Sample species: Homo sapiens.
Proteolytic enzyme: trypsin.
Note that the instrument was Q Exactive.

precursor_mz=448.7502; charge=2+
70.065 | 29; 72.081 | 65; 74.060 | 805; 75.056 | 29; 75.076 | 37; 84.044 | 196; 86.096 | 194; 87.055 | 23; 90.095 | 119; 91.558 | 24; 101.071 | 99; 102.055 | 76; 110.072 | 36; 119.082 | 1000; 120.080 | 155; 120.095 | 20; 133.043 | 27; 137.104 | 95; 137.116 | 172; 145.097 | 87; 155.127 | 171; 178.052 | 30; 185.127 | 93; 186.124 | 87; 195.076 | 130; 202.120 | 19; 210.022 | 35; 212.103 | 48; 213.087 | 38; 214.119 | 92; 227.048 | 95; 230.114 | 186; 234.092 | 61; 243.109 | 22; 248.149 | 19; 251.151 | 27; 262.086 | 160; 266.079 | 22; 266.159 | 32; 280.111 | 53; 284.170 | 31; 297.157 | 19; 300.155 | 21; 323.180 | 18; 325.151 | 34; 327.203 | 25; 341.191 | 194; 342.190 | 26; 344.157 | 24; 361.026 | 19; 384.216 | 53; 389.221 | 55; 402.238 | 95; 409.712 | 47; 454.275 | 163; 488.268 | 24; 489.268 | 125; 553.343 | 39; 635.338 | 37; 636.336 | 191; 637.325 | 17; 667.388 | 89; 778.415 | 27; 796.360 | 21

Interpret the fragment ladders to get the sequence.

For precursor m/z 448.7502 and charge 2+: neutral mass 895.486 Da.

y-ion series, C-terminus onward, starting at 19.018 (water plus a proton):
y1 155.127: +136.109 = K(+8.01)
y2 284.170: +129.043 = E
y3 341.191: +57.021 = G
y4 454.275: +113.084 = L/I
y5 553.343: +99.068 = V
y6 667.388: +114.045 = N
How far from the last y ion to MH+? 229.11 = tentatively Q + T, order unknown

b ladder, starting at 1.007 for a proton, read from the N-terminus:
b2 230.114: +229.107 = tentatively Q + T, order unknown
b3 344.157: +114.043 = N

Sequence with mass gaps: [gap 229.107]NVLGEK(+8). Leu and Ile weigh the same, so both are written L.

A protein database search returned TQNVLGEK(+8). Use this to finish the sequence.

- TQ: calculated 229.106, observed 229.107
The whole peptide comes to 895.485 Da, against 895.486 measured.

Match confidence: 99%
Fragment annotation: {"74.060": "a1+", "84.044": "imm E-H2O", "341.191": "y3+", "86.096": "imm L/I", "230.114": "b2+", "137.116": "y1-H2O+", "155.127": "y1+", "454.275": "y4+", "101.071": "imm Q", "667.388": "y6+", "102.055": "imm E", "72.081": "imm V", "389.221": "y7-H2O++", "212.103": "b2-H2O+", "553.343": "y5+", "213.087": "b2-NH3+", "266.159": "y2-H2O+", "284.170": "y2+", "778.415": "y7-NH3+", "327.203": "internal NVL", "344.157": "b3+", "87.055": "imm N", "300.155": "internal LGE", "202.120": "a2+", "323.180": "y3-H2O+"}